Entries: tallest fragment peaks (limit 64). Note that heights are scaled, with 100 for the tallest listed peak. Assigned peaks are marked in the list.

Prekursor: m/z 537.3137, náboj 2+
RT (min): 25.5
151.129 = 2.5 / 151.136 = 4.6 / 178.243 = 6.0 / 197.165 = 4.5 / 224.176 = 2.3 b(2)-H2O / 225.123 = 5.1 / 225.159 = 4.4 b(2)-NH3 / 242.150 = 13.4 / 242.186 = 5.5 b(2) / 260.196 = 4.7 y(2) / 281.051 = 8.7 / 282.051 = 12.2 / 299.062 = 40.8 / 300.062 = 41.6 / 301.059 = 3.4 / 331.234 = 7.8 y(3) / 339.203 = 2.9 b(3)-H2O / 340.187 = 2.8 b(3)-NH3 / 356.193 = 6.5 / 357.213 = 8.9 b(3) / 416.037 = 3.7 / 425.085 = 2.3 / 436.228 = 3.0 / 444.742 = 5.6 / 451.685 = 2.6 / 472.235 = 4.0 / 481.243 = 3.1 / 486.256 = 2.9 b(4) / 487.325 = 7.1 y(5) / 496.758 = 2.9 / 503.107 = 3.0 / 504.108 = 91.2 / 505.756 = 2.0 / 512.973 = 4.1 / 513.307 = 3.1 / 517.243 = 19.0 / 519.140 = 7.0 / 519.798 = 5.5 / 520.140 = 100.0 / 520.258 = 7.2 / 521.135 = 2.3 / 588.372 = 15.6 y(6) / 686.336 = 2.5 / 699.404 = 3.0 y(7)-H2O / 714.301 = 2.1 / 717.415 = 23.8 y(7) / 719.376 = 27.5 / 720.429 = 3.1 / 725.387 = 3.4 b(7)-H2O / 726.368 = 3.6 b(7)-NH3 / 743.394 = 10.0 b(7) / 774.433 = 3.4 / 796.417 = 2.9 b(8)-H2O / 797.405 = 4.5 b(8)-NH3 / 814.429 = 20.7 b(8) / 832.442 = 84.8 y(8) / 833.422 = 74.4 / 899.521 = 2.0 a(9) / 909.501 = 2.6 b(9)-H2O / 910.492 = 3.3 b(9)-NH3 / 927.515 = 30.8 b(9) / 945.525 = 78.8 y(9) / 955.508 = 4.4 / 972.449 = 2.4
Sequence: KLDETGVALK, 99%
Molecular formula: C47H84N12O16; Calculated monoisotopic mass: 1072.6128 Da; Precursor mass error: +0.0 ppm; Intensity explained: 39%; Bond coverage: 8 of 9; Protein: DNA topoisomerase 2-beta (TOP2B, Q02880); Species: Homo sapiens; Neutral mass: 1072.613 Da; Residues the ladder does not order: G6-V7

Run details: Sample organism: Homo sapiens. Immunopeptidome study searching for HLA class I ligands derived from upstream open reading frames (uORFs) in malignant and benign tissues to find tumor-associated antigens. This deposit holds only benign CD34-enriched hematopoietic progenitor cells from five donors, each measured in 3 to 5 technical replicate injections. The spectra come from peptides that were not subjected to protease digestion. Frag. method: CID.